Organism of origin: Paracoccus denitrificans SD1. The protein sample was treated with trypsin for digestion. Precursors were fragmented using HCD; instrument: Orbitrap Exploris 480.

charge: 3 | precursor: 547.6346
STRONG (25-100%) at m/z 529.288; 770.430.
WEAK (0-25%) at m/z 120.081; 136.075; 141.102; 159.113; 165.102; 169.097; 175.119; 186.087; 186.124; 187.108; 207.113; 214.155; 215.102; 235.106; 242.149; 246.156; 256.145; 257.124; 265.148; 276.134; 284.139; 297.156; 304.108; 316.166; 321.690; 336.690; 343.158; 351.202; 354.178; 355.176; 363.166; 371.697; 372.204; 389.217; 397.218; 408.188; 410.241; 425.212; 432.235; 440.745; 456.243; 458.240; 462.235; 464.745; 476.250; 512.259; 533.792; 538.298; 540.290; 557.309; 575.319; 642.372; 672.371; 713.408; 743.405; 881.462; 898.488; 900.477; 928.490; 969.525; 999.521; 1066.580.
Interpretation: VSFQLPAQGALPWAR
Reliability: 99%
Other contenders: none in contention
Precursor error: -0.9 ppm
Cleavages seen: 12 of 14
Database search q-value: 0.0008
Source protein: Oligopeptide/dipeptide ABC transporter, ATPase subunit (Pden_1324, A1B1N5)
Location: 14-28
Species: Paracoccus denitrificans
Stretches of unproven order: V1-S2, F3-Q4
Assigned peaks:
m/z 120.081: F immonium
m/z 159.113: a2
m/z 169.097: b2-18
m/z 175.119: y1
m/z 186.087: internal QG
m/z 187.108: b2
m/z 207.113: internal SF-28
m/z 214.155: internal QL-28
m/z 235.106: internal SF
m/z 242.149: internal QL
m/z 246.156: y2
m/z 256.145: internal PW-28
m/z 257.124: internal AQG
m/z 265.148: y4^2
m/z 276.134: internal FQ
m/z 284.139: internal PW
m/z 297.156: internal PAQ
m/z 316.166: b3-18
m/z 321.690: y5^2
m/z 354.178: internal PAQG
m/z 355.176: internal PWA
m/z 363.166: internal SFQ
m/z 389.217: internal FQL
m/z 410.241: internal QLPA
m/z 425.212: internal PAQGA
m/z 432.235: y3
m/z 462.235: b4
m/z 476.250: internal SFQL
m/z 512.259: y4-17
m/z 529.288: y4
m/z 533.792: y10^2
m/z 538.298: internal PAQGAL
m/z 557.309: b5-18
m/z 575.319: b5
m/z 642.372: y5
m/z 672.371: b6
m/z 713.408: y6
m/z 743.405: b7
m/z 770.430: y7
m/z 881.462: y8-17
m/z 898.488: y8
m/z 928.490: b9
m/z 969.525: y9
m/z 999.521: b10
m/z 1066.580: y10